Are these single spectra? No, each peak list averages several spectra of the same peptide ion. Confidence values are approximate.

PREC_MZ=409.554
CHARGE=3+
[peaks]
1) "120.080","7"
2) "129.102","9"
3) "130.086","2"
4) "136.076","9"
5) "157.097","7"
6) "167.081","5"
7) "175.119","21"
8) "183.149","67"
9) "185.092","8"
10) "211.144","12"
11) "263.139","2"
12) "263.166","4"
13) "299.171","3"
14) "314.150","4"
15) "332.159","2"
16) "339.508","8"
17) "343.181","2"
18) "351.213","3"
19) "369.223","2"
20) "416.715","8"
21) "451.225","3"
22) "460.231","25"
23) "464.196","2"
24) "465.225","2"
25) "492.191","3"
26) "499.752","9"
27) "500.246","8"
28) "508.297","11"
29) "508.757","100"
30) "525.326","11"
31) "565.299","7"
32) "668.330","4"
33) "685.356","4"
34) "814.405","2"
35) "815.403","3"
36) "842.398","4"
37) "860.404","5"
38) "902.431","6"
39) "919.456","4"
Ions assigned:
175.119,y1 +R
525.326,y4 +PPR
263.166,y4²⁺
685.356,y5 +C[Carbamidomethyl]
343.181,y5²⁺
416.715,y6²⁺ +F
919.456,y7 +S
460.231,y7²⁺
508.757,y8²⁺ +P
339.508,y8³⁺
565.299,y9²⁺ +L
211.144,b2 +PL
508.297,y4-NH3
668.330,y5-NH3
815.403,y6-NH3
902.431,y7-NH3
451.225,y7-H2O²⁺
499.752,y8-H2O²⁺
500.246,y8-NH3²⁺
183.149,a2
157.097,internal PS-CO
167.081,internal PS-H2O
185.092,internal PS
314.150,internal PSF-H2O
332.159,internal PSF
351.213,internal PPR
492.191,internal PSFC[Carbamidomethyl]
120.080,imm F
Hits: {"PLPSFC[Carbamidomethyl]PPRR": "99%"}
Modified residues: carbamidomethylation on C6 | Matched intensity: 90% | Bonds covered: 7 of 9 | Protein match: Keratinocyte proline-rich protein (KPRP, Q5T749) | Location: 378-387

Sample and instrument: Taxon: Homo sapiens. Fragmented using HCD.